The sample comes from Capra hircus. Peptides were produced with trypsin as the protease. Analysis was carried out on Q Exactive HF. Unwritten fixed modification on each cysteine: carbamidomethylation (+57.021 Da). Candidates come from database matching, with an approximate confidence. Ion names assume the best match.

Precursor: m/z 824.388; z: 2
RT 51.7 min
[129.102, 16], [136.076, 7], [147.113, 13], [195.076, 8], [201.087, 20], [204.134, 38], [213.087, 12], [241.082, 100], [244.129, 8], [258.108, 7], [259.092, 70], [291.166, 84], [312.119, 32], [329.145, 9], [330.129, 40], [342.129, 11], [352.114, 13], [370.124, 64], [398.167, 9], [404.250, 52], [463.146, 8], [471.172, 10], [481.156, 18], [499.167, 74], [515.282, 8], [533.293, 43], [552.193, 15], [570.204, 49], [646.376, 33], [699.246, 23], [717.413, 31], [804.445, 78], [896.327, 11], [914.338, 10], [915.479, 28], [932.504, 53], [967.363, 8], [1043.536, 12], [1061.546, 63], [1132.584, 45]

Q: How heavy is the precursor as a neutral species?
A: It comes to 1646.761 Da, via (m/z − 1.00728) × 2.

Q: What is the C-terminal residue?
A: The residue is lysine (K).

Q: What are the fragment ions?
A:
- 147.11: y1 +K
- 204.13: y2 +G
- 291.17: y3 +S
- 404.25: y4 +L
- 533.29: y5 +E
- 646.38: y6 +L
- 717.41: y7 +A
- 804.45: y8 +S
- 932.50: y9 +Q
- 1061.55: y10 +E
- 1132.58: y11 +A
- 258.11: b2 +QE
- 129.10: y1-H2O
- 515.28: y5-H2O
- 915.48: y9-NH3
- 1043.54: y10-H2O
- 241.08: b2-NH3
- 370.12: b3-NH3
- 499.17: b4-NH3
- 570.20: b5-NH3
- 699.25: b6-NH3
- 914.34: b8-NH3
- 201.09: int(EA)
- 259.09: int(EE)
- 312.12: int(EEA-H2O)
- 329.15: int(AEQ)
- 330.13: int(EEA)

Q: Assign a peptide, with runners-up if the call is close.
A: QEEEAEQSALELSGK - 99%

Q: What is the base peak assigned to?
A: The ion observed at m/z 241.082 is b2-NH3. It represents the first 2 residues (QE), charge 1+ after loss of ammonia.

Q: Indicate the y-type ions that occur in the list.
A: y1, y2, y3, y4, y5, y6, y7, y8, y9, y10 and y11.

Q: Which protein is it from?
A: Lipocalin/cytosolic fatty-acid binding domain-containing protein (A0A452DPA8), residues 17 to 31 (shared; other genes: 1).

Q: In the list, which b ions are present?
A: b2.